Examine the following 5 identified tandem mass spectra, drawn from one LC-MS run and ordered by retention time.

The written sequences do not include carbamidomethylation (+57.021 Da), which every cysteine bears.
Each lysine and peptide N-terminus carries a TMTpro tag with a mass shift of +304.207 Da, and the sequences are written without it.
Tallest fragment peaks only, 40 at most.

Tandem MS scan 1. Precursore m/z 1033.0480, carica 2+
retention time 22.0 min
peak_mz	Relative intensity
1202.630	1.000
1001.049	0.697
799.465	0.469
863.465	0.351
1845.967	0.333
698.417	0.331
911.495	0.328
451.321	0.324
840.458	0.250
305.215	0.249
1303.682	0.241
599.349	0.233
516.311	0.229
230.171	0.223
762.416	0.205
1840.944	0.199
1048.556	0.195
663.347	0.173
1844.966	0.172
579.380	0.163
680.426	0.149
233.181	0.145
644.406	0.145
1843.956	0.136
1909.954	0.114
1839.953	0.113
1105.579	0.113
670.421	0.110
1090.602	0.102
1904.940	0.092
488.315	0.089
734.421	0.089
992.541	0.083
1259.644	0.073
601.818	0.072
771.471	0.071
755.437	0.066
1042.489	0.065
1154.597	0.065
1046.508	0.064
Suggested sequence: PNM[+15.9949]VTPGHACTQK (very strong, 99%)
Calculated monoisotopic mass: 2064.0742 Da
Mass error: +3.5 ppm
Protein match: Fructose-bisphosphate aldolase A (ALDOA, P04075)
Protein positions: 231-243
Matched peaks:
305.215 → whole tag
451.321 → y1
488.315 → a2
516.311 → b2
579.380 → y2
599.349 → b3-CH4SO
601.818 → y8++
663.347 → b3
680.426 → y3
698.417 → b4-CH4SO
734.421 → a4
762.416 → b4
799.465 → b5-CH4SO
840.458 → y4
863.465 → b5
911.495 → y5
1001.049 → parent-CH4SO++
1048.556 → y6
1090.602 → b8-CH4SO
1105.579 → y7
1154.597 → b8
1202.630 → y8
1303.682 → y9

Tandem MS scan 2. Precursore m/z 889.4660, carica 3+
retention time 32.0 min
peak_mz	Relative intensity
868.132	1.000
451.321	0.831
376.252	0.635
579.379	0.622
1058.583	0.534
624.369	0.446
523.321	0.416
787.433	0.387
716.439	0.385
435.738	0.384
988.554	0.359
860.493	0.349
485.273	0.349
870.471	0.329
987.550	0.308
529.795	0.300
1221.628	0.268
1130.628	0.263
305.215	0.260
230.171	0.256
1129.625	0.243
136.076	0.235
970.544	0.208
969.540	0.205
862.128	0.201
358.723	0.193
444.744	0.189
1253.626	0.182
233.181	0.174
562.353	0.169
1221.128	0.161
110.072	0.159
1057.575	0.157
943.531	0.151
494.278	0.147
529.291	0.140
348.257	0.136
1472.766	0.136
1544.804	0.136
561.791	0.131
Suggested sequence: AFTYTVAASGGGGVNM[+15.9949]GSHQK as its M+2 isotope (very strong, 98%)
Calculated monoisotopic mass: 2663.3623 Da
Protein match: Gamma-adducin (ADD3, Q9UEY8)
Protein positions: 343-363
Matched peaks:
110.072 → immonium H
136.076 → immonium Y
305.215 → whole tag
348.257 → a1
358.723 → y3++
376.252 → b1
451.321 → y1
523.321 → b2
562.353 → y2-NH3
579.379 → y2
624.369 → b3
716.439 → y3
787.433 → b4
860.493 → y5
870.471 → b5-H2O
943.531 → y6-CH4SO
969.540 → b6-H2O
970.544 → b6-H2O 13C
987.550 → b6
988.554 → b6 13C
1057.575 → y7-CH4SO
1058.583 → b7
1129.625 → b8
1130.628 → b8 13C

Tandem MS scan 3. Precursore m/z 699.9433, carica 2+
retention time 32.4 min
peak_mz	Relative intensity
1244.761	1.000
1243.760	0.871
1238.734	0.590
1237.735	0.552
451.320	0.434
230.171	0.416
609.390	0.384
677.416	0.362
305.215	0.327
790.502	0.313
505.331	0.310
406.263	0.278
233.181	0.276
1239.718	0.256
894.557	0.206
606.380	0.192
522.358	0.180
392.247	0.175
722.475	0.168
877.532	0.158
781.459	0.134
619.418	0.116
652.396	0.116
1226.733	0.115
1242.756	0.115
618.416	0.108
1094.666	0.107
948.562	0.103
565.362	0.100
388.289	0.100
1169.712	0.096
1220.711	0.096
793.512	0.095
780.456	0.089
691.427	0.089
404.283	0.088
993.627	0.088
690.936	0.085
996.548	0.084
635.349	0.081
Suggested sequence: TVTAISAK (very strong, 99%)
Calculated monoisotopic mass: 1397.8739 Da
Mass error: -1.3 ppm
Protein match: Fanconi anemia group D2 protein (FANCD2, Q9BXW9)
Protein positions: 854-861
Matched peaks:
305.215 → whole tag
406.263 → b1
451.320 → y1
505.331 → b2
522.358 → y2
606.380 → b3
609.390 → y3
677.416 → b4
690.936 → parent-H2O++
691.427 → parent-NH3++
722.475 → y4
790.502 → b5
793.512 → y5
877.532 → b6
894.557 → y6
948.562 → b7
993.627 → y7

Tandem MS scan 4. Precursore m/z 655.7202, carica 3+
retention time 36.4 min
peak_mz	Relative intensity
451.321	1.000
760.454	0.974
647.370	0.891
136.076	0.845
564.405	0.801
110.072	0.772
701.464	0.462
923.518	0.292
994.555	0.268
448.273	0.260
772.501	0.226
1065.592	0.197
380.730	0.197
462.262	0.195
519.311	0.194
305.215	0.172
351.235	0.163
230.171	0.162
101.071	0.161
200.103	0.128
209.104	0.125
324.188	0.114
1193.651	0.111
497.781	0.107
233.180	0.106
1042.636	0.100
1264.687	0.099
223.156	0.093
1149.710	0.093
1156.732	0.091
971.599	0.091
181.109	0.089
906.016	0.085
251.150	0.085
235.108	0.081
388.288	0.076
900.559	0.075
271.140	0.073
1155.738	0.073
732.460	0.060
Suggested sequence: E[+14.0157]AQLYAAQAHLK (strong, 90%)
Calculated monoisotopic mass: 1964.1340 Da
Mass error: +2.4 ppm
Protein match: Nuclear autoantigenic sperm protein (NASP, P49321)
Protein positions: 536-547
Matched peaks:
101.071 → immonium Q
110.072 → immonium H
136.076 → immonium Y
181.109 → AH-CO internal
200.103 → AQ internal
209.104 → AH internal
223.156 → HL-CO internal
235.108 → YA internal
251.150 → HL internal
271.140 → AAQ internal
305.215 → whole tag
351.235 → y3++
448.273 → b1
451.321 → y1
519.311 → b2
564.405 → y2
647.370 → b3
701.464 → y3
732.460 → a4
760.454 → b4
772.501 → y4
900.559 → y5
923.518 → b5
971.599 → y6
994.555 → b6
1042.636 → y7
1065.592 → b7
1193.651 → b8
1264.687 → b9

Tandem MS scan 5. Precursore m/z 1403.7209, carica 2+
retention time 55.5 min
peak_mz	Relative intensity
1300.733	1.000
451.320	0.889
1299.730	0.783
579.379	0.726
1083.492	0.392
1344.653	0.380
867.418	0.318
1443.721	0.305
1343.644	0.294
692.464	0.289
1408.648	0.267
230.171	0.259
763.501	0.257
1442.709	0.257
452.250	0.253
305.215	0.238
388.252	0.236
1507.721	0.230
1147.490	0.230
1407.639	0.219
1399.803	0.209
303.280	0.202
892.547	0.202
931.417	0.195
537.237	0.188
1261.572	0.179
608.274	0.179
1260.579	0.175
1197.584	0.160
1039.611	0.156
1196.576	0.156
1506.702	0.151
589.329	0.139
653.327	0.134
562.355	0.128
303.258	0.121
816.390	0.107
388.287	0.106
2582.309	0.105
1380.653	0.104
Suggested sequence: M[+15.9949]SNYDTDLFVPYFEAIQK as its M+1 isotope (very strong, 99%)
Calculated monoisotopic mass: 2804.4228 Da
Protein match: Alanine--tRNA ligase, cytoplasmic (AARS1, P49588)
Protein positions: 255-272
Matched peaks:
305.215 → whole tag
451.320 → y1
452.250 → b1
537.237 → PYFE internal
562.355 → y2-NH3
579.379 → y2
589.329 → b3-CH4SO
608.274 → PYFEA internal
653.327 → b3
692.464 → y3
763.501 → y4
816.390 → b4
867.418 → b5-CH4SO
892.547 → y5
931.417 → b5
1039.611 → y6
1083.492 → b7-CH4SO
1147.490 → b7
1196.576 → b8-CH4SO
1197.584 → b8-CH4SO 13C
1260.579 → b8
1261.572 → b8 13C
1299.730 → y8
1300.733 → y8 13C
1343.644 → b9-CH4SO
1344.653 → b9-CH4SO 13C
1407.639 → b9
1408.648 → b9 13C
1442.709 → b10-CH4SO
1443.721 → b10-CH4SO 13C
1506.702 → b10

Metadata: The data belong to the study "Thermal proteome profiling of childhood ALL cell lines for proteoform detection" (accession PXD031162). This sample is of Homo sapiens origin. The sample: material: cells; health: childhood B cell precursor acute lymphoblastic leukemia; extract: soluble protein after heat treatment; fraction: 57. The enzyme used for digestion was trypsin. MS2 spectra: HCD, acquired on Q Exactive HF.